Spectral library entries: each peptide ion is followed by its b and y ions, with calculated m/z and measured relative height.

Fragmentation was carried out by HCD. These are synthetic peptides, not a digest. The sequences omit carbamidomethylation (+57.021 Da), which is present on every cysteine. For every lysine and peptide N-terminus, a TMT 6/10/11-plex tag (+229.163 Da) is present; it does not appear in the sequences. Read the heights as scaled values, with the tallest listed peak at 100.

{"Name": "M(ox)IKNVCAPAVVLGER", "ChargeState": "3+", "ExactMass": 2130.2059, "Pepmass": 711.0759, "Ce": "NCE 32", "productMz": [175.119, 361.183, 420.751, 424.277, 474.267, 481.299, 530.833, 573.336, 610.848, 646.367, 672.404, 730.412, 743.441, 779.946, 821.469, 829.480, 840.494, 878.011, 911.531, 1071.562, 1170.630, 1284.673, 1291.727], "relInt": [77, 10, 8, 10, 15, 21, 29, 19, 31, 35, 21, 19, 15, 31, 15, 13, 100, 15, 29, 39, 8, 8, 5], "assignment": ["y1+", "y3+", "y8++", "b3++", "y4+", "b4++", "b5++", "y5+", "b6++", "b7++", "y6+", "b9++", "y7+", "b10++", "y13++", "b11++", "y8+", "y14++", "y9+", "y10+", "y11+", "y12+", "b7+"]}

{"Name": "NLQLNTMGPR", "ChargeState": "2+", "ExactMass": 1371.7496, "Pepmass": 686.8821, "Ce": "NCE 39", "productMz": [175.119, 272.172, 329.193, 344.213, 457.297, 460.234, 561.281, 585.356, 675.324, 698.440, 788.408, 812.483, 913.530, 916.467, 1029.551, 1044.571, 1101.592], "relInt": [21, 12, 23, 100, 48, 16, 12, 81, 21, 39, 25, 44, 31, 33, 32, 13, 15], "assignment": ["y1+", "y2+", "y3+", "b1+", "b2+", "y4+", "y5+", "b3+", "y6+", "b4+", "y7+", "b5+", "b6+", "y8+", "y9+", "b7+", "b8+"]}

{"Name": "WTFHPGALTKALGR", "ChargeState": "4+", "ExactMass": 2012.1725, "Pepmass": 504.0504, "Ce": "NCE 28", "productMz": [175.119, 387.263, 401.216, 404.926, 416.250, 437.787, 450.612, 478.253, 494.329, 513.772, 517.297, 529.848, 558.359, 594.687, 606.885, 613.694, 664.366, 801.424], "relInt": [1, 1, 25, 100, 2, 6, 3, 2, 7, 2, 4, 9, 27, 1, 85, 1, 25, 20], "assignment": ["y1+", "y5++", "b4++", "y10+++", "b1+", "y6++", "y11+++", "b6++", "y7++", "b7++", "b2+", "y8++", "y9++", "b12+++", "y10++", "b13+++", "b3+", "b4+"]}

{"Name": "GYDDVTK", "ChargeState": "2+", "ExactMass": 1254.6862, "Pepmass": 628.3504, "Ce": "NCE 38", "productMz": [287.192, 376.276, 450.255, 477.323, 565.282, 576.392, 680.309, 691.419, 779.377, 806.446, 880.425, 969.509], "relInt": [25, 40, 13, 40, 68, 58, 100, 41, 19, 11, 10, 6], "assignment": ["b1+", "y1+", "b2+", "y2+", "b3+", "y3+", "b4+", "y4+", "b5+", "y5+", "b6+", "y6+"]}

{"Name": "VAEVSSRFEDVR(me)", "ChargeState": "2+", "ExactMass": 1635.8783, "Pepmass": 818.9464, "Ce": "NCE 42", "productMz": [189.135, 288.203, 329.239, 400.276, 403.230, 479.780, 529.318, 532.273, 617.835, 628.387, 675.349, 679.341, 715.419, 724.883, 802.451, 1308.654, 1349.690], "relInt": [42, 100, 22, 13, 4, 2, 25, 1, 2, 11, 8, 3, 6, 1, 3, 2, 16], "assignment": ["y1+", "y2+", "b1+", "b2+", "y3+", "b7++", "b3+", "y4+", "b9++", "b4+", "b10++", "y5+", "b5+", "b11++", "b6+", "y11+", "b10+"]}

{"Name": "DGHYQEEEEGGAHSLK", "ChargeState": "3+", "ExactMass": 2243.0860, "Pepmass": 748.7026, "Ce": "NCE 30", "productMz": [345.197, 357.229, 376.276, 392.748, 415.703, 421.258, 449.769, 480.225, 489.360, 514.290, 539.278, 544.746, 576.392, 578.812, 609.267, 643.333, 673.789, 707.854, 713.451, 730.810, 766.329, 784.488, 830.399, 834.858, 841.509, 853.415, 878.374, 898.531, 934.916, 950.455, 959.442, 1027.573, 1088.485, 1217.527, 1346.570, 1531.650], "relInt": [19, 69, 38, 12, 19, 12, 50, 25, 44, 25, 25, 25, 100, 12, 38, 12, 31, 6, 50, 50, 31, 6, 12, 31, 12, 12, 25, 19, 6, 6, 6, 12, 6, 12, 12, 19], "assignment": ["b1+", "y4++", "y1+", "y5++", "b5++", "y6++", "y7++", "b6++", "y2+", "y8++", "b3+", "b7++", "y3+", "y9++", "b8++", "y10++", "b9++", "y11++", "y4+", "b11++", "b12++", "y5+", "b5+", "b13++", "y6+", "y13++", "b14++", "y7+", "b15++", "y15++", "b6+", "y8+", "b7+", "b8+", "b9+", "b12+"]}

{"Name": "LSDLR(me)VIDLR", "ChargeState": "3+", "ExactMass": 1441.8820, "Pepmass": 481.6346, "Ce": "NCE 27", "productMz": [175.119, 288.203, 449.795, 545.313, 578.350, 615.382, 634.892], "relInt": [2, 71, 89, 58, 100, 1, 2], "assignment": ["y1+", "y2+", "y7++", "b3+", "b8++", "y5+", "b9++"]}

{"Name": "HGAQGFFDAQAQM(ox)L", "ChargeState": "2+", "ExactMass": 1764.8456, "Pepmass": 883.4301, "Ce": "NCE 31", "productMz": [132.102, 279.137, 367.229, 407.196, 424.251, 478.233, 487.756, 495.288, 545.269, 580.788, 606.292, 623.346, 644.817, 677.329, 680.336, 744.365, 817.883, 827.436, 974.505, 1089.531, 1160.569, 1288.627, 1359.664, 1487.723], "relInt": [3, 97, 29, 20, 9, 16, 14, 22, 100, 60, 4, 35, 91, 2, 82, 27, 12, 57, 28, 67, 41, 61, 31, 15], "assignment": ["y1+", "y2+", "b1+", "y3+", "b2+", "y4+", "b7++", "b3+", "b8++", "b9++", "y5+", "b4+", "b10++", "y6+", "b11++", "b12++", "b13++", "b6+", "b7+", "b8+", "b9+", "b10+", "b11+", "b12+"]}

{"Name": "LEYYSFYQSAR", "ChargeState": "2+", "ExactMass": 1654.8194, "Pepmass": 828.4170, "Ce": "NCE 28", "productMz": [175.119, 246.156, 333.188, 343.254, 472.297, 624.310, 635.360, 771.378, 798.424, 858.410, 885.456, 1021.474, 1032.524, 1184.537, 1195.587, 1313.580, 1323.646, 1481.715], "relInt": [74, 8, 8, 89, 100, 14, 43, 14, 46, 32, 35, 45, 42, 76, 26, 78, 21, 16], "assignment": ["y1+", "y2+", "y3+", "b1+", "b2+", "y5+", "b3+", "y6+", "b4+", "y7+", "b5+", "y8+", "b6+", "y9+", "b7+", "y10+", "b8+", "b10+"]}

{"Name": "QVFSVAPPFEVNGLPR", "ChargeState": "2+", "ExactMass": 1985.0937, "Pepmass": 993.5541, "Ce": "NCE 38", "productMz": [175.119, 272.172, 358.229, 385.256, 442.277, 457.297, 556.320, 563.306, 604.366, 655.389, 691.398, 784.431, 790.466, 861.503, 931.500, 958.556, 1028.552, 1125.605, 1196.642, 1295.711, 1382.743, 1529.811, 1628.880], "relInt": [7, 16, 100, 2, 6, 54, 6, 3, 35, 22, 54, 4, 33, 54, 2, 1, 10, 54, 23, 8, 10, 11, 5], "assignment": ["y1+", "y2+", "b1+", "y3+", "y4+", "b2+", "y5+", "y10++", "b3+", "y6+", "b4+", "y7+", "b5+", "b6+", "y8+", "b7+", "y9+", "y10+", "y11+", "y12+", "y13+", "y14+", "y15+"]}

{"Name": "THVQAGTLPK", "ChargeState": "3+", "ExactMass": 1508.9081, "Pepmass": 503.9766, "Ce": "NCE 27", "productMz": [234.642, 237.168, 284.176, 293.710, 348.206, 376.276, 383.724, 412.235, 462.759, 468.277, 473.328, 519.301, 567.345, 586.413, 687.460, 695.404, 744.482, 766.441, 815.519, 823.462, 924.510, 1037.594], "relInt": [1, 18, 2, 3, 31, 6, 18, 16, 32, 11, 100, 9, 10, 7, 3, 3, 8, 1, 6, 1, 2, 2], "assignment": ["b2++", "y2++", "b3++", "y3++", "b4++", "y1+", "b5++", "b6++", "b7++", "b2+", "y2+", "b8++", "b3+", "y3+", "y4+", "b4+", "y5+", "b5+", "y6+", "b6+", "b7+", "b8+"]}

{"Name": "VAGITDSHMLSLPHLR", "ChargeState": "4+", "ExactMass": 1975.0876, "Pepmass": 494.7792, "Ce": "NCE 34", "productMz": [175.119, 213.135, 261.661, 288.203, 329.239, 368.543, 397.554, 400.276, 425.262, 435.896, 457.297, 469.578, 483.781, 505.777, 522.315, 552.311, 570.381, 571.297, 595.827, 627.839, 635.399, 653.340, 671.355, 703.864, 722.431, 786.456, 835.515, 873.488, 966.555, 1010.547], "relInt": [16, 8, 53, 17, 9, 7, 15, 13, 37, 3, 68, 7, 3, 39, 100, 6, 32, 37, 6, 24, 5, 11, 22, 13, 19, 26, 15, 15, 10, 3], "assignment": ["y1+", "y3++", "y4++", "y2+", "b1+", "y9+++", "y10+++", "b2+", "y3+", "y11+++", "b3+", "y12+++", "y8++", "b8++", "y4+", "y9++", "b4+", "b9++", "y10++", "b10++", "y5+", "y11++", "b11++", "y12++", "y6+", "b6+", "y7+", "b7+", "y8+", "b8+"]}

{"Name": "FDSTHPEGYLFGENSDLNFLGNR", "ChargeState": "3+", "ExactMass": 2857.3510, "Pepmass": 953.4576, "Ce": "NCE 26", "productMz": [175.119, 346.183, 409.206, 459.267, 522.253, 550.764, 632.296, 688.838, 762.372, 790.883, 817.404, 833.463, 855.404, 912.426, 1013.455, 1021.484, 1035.522, 1149.565, 1200.553, 1335.629, 1482.697], "relInt": [12, 16, 11, 15, 24, 28, 80, 100, 57, 20, 58, 10, 27, 17, 22, 46, 15, 17, 12, 31, 21], "assignment": ["y1+", "y3+", "b5++", "y4+", "b7++", "b8++", "b9++", "b10++", "b11++", "b12++", "b5+", "y7+", "b13++", "b14++", "b16++", "y18++", "y9+", "y10+", "b19++", "y12+", "y13+"]}

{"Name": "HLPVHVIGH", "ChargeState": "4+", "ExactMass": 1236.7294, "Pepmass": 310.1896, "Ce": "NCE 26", "productMz": [156.077, 184.118, 213.098, 213.129, 240.660, 253.482, 271.836, 281.658, 289.187, 326.182, 331.193, 338.721, 367.229, 379.719, 407.250, 425.251, 436.261, 480.313, 562.310, 577.366, 661.378, 676.434], "relInt": [47, 18, 40, 1, 2, 2, 1, 36, 6, 33, 7, 2, 100, 16, 8, 19, 2, 26, 23, 3, 4, 19], "assignment": ["y1+", "b1++", "y2+", "y4++", "b2++", "y7+++", "b5+++", "y5++", "b3++", "y3+", "y6++", "b4++", "b1+", "y7++", "b5++", "y4+", "y8++", "b2+", "y5+", "b3+", "y6+", "b4+"]}